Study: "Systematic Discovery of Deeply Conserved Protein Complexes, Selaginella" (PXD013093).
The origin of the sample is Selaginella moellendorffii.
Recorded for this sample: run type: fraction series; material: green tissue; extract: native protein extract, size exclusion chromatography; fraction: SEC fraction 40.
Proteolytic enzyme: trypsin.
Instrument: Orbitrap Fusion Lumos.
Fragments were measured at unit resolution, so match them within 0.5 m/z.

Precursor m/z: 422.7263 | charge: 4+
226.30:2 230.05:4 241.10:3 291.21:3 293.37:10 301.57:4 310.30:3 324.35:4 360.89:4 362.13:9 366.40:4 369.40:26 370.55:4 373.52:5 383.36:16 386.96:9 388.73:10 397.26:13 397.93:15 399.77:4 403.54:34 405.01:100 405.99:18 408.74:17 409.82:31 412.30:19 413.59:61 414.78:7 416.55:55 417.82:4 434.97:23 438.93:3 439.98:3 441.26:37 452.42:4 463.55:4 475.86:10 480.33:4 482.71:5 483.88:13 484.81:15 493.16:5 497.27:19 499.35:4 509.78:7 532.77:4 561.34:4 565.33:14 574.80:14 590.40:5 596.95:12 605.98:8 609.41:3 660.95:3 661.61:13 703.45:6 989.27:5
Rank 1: SARPPGRPM(ox)PQQPPR 80%; else SARPP(ox)GRPMPQQPPR 10%
From protein: Plectin/eS10 N-terminal domain-containing protein (SELMODRAFT_37555, D8RD32)
Protein positions: 94-108
Taxon: Selaginella moellendorffii
Observed mass: 1686.876 Da
Fragment annotation (best match): 362.13 b7^2 or y6^2; 369.40 y3; 370.55 y3+i; 397.93 b11^3; 412.30 b4; 480.33 y4-17; 483.88 y8^2 or b9^2; 497.27 y4; 590.40 y10^2